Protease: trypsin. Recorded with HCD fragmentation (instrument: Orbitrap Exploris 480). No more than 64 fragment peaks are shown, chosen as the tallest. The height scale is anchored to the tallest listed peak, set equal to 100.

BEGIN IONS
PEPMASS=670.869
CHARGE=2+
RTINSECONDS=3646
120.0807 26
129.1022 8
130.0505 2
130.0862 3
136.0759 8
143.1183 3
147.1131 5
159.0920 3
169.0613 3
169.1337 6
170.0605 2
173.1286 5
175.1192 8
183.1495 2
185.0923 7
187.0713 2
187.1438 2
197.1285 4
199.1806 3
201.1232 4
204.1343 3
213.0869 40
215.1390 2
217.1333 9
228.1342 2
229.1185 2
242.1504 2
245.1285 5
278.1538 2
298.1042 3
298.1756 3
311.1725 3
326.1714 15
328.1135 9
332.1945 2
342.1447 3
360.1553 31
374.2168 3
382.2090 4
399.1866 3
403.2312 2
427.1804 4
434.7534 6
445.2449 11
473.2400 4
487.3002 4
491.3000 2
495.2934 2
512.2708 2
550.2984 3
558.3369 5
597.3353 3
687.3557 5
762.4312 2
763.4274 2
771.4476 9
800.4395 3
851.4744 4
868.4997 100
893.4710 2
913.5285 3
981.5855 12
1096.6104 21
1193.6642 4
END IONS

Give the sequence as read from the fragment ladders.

Given a precursor m/z of 670.869 and a charge of 2+, the neutral mass equals 1339.723 Da.

y ladder, starting at 19.018 for water plus a proton, read from the C-terminus:
y1 175.1192: +156.1014 = R
y3 374.2168: +199.0976 = a gap consistent with A + Q
y4 487.3002: +113.0834 = L/I
y5 558.3369: +71.0367 = A
y7 771.4476: +213.1107 = a gap consistent with G + R, or N + V
y8 868.4997: +97.0521 = P
y9 981.5855: +113.0858 = L/I
y10 1096.6104: +115.0249 = D
y11 1193.6642: +97.0538 = P
Last y -> MH+ (whole peptide): 147.07 = F

b series, N-terminal residue first, counted from a proton (1.007):
b2 245.1285: +244.1212 = a gap consistent with F + P, or L/I + M
b3 360.1553: +115.0268 = D
b4 473.2400: +113.0847 = L/I

Sequence with mass gaps: FPDLP(213.1107 Da)AL(199.0976 Da)R. L stands for leucine or isoleucine, which have the same mass.

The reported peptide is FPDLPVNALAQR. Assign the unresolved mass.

The gap of 213.1107 is VN, calculated 213.111.
The gap of 199.0976 is AQ, calculated 199.096.
Calculated mass 1339.725 Da; observed 1339.723 Da.

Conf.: 0.99
Ions assigned: 120.08 [Imm-F], 169.13 [internal PV-CO], 175.12 [y1], 185.09 [internal PD-CO], 197.13 [internal PV], 201.12 [internal DL-CO], 213.09 [internal PD], 217.13 [a2], 229.12 [internal DL], 245.13 [b2], 311.17 [internal PVN], 326.17 [internal PDL], 342.14 [b3-H2O], 360.16 [b3], 374.22 [y3], 382.21 [internal PVNA], 434.75 [y8^2], 445.24 [a4], 473.24 [b4], 487.30 [y4], 491.30 [y9^2], 495.29 [internal PVNAL], 558.34 [y5], 597.34 [y11^2], 771.45 [y7], 851.47 [y8-NH3], 868.50 [y8], 981.59 [y9], 1096.61 [y10], 1193.66 [y11]